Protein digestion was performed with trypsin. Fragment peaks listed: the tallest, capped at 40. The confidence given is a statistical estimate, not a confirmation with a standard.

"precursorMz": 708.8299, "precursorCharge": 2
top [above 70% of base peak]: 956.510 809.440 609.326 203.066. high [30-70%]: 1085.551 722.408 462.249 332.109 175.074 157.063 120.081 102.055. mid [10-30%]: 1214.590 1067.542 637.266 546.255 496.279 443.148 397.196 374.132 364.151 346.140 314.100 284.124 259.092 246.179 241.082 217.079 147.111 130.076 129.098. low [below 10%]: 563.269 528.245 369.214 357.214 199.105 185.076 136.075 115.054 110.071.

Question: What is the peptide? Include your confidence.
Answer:
1) SDEEFSIFSEVK (99%)

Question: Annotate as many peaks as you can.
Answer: [(102.055, "imm. E"), (120.081, "imm. F"), (147.111, "y1"), (203.066, "b2"), (241.082, "internal EE-H2O"), (246.179, "y2"), (259.092, "internal EE"), (314.100, "b3-H2O"), (332.109, "b3"), (346.140, "internal EFS-H2O"), (357.214, "y3-H2O"), (364.151, "internal EFS"), (609.326, "y5"), (722.408, "y6"), (809.440, "y7"), (956.510, "y8"), (1067.542, "y9-H2O"), (1085.551, "y9"), (1214.590, "y10")]